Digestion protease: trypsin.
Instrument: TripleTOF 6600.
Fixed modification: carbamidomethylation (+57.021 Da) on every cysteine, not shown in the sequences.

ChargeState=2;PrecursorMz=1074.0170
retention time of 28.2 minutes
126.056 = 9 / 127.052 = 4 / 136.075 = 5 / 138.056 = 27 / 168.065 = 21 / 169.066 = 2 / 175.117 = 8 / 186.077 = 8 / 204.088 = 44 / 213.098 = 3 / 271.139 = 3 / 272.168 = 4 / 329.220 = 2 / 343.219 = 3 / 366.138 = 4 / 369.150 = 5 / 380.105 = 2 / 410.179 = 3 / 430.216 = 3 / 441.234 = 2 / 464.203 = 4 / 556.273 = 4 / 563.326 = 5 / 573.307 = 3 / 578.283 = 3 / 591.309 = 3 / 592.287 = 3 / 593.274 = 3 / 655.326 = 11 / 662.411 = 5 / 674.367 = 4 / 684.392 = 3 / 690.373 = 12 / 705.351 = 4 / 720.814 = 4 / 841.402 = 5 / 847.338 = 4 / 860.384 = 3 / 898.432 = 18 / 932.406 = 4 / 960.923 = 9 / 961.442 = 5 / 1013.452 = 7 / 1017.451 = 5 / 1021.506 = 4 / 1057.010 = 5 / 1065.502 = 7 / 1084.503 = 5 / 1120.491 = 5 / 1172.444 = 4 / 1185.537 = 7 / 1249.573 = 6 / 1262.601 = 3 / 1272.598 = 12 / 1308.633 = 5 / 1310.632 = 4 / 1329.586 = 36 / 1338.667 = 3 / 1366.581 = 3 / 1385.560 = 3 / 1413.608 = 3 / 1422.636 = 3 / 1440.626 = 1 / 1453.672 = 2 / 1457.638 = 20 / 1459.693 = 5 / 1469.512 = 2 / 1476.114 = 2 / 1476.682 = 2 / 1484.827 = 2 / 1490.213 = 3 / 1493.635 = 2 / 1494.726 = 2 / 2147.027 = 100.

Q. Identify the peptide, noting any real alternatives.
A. LLGSGYVQGSTADGWSQQHR (prob. 99%)

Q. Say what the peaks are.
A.
136.075	imm. Y
175.117	y1+
573.307	b6-H2O+
591.309	b6+
593.274	y10++
655.326	y5+
690.373	b7+
720.814	y13-NH3++
841.402	y6+
860.384	y15++
898.432	y7+
932.406	y17++
960.923	y18++
1013.452	y8+
1017.451	y19++
1065.502	precursor-NH3++
1084.503	y9+
1185.537	y10+
1249.573	b13+
1272.598	y11+
1329.586	y12+
1440.626	y13-NH3+
1457.638	y13+
2147.027	precursor+